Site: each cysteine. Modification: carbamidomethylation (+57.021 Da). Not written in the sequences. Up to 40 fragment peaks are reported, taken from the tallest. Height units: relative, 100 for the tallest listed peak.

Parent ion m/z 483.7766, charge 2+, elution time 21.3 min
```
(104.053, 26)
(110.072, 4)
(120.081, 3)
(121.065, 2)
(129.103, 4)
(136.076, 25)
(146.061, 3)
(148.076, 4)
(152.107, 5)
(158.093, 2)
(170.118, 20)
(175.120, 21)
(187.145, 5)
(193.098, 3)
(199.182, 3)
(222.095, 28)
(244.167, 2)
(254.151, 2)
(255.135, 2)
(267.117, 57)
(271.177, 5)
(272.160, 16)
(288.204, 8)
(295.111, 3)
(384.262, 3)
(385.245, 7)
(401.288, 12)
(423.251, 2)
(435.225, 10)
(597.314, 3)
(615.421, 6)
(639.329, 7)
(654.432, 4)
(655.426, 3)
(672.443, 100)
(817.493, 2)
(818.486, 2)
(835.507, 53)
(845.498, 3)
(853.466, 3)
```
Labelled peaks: 175.120 -> y1 +R | 288.204 -> y2 +I | 401.288 -> y3 +I | 615.421 -> y4 +K[hydroxyisobutyryl] | 672.443 -> y5 +G | 835.507 -> y6 +Y | 295.111 -> b2 +MY | 158.093 -> y1-NH3 | 271.177 -> y2-NH3 | 384.262 -> y3-NH3 | 818.486 -> y6-NH3 | 267.117 -> a2 | 244.167 -> internal GK[hydroxyisobutyryl]-CO | 272.160 -> internal GK[hydroxyisobutyryl] | 385.245 -> internal GK[hydroxyisobutyryl]I | 435.225 -> internal YGK[hydroxyisobutyryl] | 104.053 -> Imm-M | 136.076 -> Imm-Y
Assignment: MYGK[hydroxyisobutyryl]IIR (prob. 90%)
Elemental formula: C44H75N11O11S | Monoisotopic mass: 965.5368 Da | Precursor error: +1.9 ppm | Intensity explained: 76% | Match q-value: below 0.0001 | From protein: Polypyrimidine tract-binding protein 2 (Ptbp2, Q91Z31) | Location: 400-406 | Measured neutral mass: 965.539 Da

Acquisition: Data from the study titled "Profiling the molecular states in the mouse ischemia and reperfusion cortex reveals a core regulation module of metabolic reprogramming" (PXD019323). The sample material stems from Mus musculus. Peptides were produced with trypsin as the protease. Instrument used: Q Exactive Plus. Fragmentation used: HCD.